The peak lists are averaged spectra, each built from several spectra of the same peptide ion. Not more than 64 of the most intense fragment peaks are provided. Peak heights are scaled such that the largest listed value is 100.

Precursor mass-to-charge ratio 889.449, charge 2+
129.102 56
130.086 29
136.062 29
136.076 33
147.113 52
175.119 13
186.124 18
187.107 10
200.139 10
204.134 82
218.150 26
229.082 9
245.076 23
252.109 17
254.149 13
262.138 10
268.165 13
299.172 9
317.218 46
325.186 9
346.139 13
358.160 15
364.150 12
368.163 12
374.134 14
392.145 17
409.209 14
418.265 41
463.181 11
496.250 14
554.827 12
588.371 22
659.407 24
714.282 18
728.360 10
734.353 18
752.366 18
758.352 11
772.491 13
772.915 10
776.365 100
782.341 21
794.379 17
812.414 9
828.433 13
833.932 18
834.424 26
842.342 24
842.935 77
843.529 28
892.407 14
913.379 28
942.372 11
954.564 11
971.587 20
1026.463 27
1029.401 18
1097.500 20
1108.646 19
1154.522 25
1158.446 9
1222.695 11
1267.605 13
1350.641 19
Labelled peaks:
y1-H2O+	129.10
y1-NH3+	130.09
imm(Y)	136.08
y1+	147.11
y2-H2O+	186.12
y2-NH3+	187.11
y2+	204.13
y3+	317.22
y4+	418.27
y11++	554.83
y6+	588.37
y7+	659.41
y8+	772.49
y9+	843.53
y10-NH3+	954.56
y10+	971.59
y11+	1108.65
y12+	1222.70
Likeliest peptide: M(ox)SSYANHQALAGLTLGK, probability 0.99
Modifications: oxidation on M1
Elemental formula: C76H124N22O25S
Theoretical neutral mass: 1776.8829 Da
Matched intensity: 38%

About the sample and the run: Sample species: Escherichia coli. Ion dissociation was performed by HCD.